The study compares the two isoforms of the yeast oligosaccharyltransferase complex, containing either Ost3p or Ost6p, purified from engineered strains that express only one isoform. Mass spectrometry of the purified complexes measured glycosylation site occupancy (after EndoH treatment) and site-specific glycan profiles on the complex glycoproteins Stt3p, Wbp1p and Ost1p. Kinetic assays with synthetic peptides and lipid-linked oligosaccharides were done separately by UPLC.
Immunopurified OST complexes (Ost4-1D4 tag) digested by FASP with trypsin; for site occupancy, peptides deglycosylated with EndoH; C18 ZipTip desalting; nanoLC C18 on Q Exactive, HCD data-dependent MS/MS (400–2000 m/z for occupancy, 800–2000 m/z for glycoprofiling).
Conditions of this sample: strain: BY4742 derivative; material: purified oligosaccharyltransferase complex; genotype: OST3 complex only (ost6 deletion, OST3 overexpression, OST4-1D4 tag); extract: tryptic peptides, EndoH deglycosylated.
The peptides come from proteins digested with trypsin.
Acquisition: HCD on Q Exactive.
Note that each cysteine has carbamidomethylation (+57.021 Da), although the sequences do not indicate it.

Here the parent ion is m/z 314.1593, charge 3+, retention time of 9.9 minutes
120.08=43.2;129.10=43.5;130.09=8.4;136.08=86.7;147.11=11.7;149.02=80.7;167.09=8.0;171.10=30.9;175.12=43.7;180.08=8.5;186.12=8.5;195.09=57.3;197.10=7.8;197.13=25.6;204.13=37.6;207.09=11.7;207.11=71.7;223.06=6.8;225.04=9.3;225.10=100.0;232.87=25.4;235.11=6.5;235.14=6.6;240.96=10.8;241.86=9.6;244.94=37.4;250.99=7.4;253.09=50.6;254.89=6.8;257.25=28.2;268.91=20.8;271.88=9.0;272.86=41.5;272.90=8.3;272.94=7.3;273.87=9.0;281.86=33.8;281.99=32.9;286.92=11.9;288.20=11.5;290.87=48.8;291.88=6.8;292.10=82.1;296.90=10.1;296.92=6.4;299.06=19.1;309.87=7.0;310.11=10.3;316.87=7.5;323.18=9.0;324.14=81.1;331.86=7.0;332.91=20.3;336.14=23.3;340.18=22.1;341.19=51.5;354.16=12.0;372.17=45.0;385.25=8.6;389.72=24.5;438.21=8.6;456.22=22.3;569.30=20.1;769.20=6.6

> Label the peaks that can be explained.
120.08 imm. F, 129.10 y_1-H2O+, 130.09 y_1-NH3+, 147.11 y_1+, 171.10 y_3++, 186.12 y_2-H2O+, 197.10 a_2+, 204.13 y_2+, 207.09 b_2-H2O+, 225.10 b_2+, 310.11 int. DHG, 323.18 y_3-H2O+, 341.19 y_3+, 354.16 b_3-H2O+, 372.17 b_3+, 438.21 y_4-H2O+, 456.22 y_4+, 569.30 y_5+

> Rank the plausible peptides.
- HSFLDHGK (0.99)

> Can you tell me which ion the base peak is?
The peak at m/z 225.10 comes from b_2+, that is, the first 2 residues (HS), charge 1+.

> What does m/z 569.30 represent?
For m/z 569.30, the assignment is y_5+: the last 5 residues (LDHGK), charge 1+.

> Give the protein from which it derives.
Probable alpha-1,6-mannosyltransferase MNN11 (MNN11, P46985), residues 141 to 148.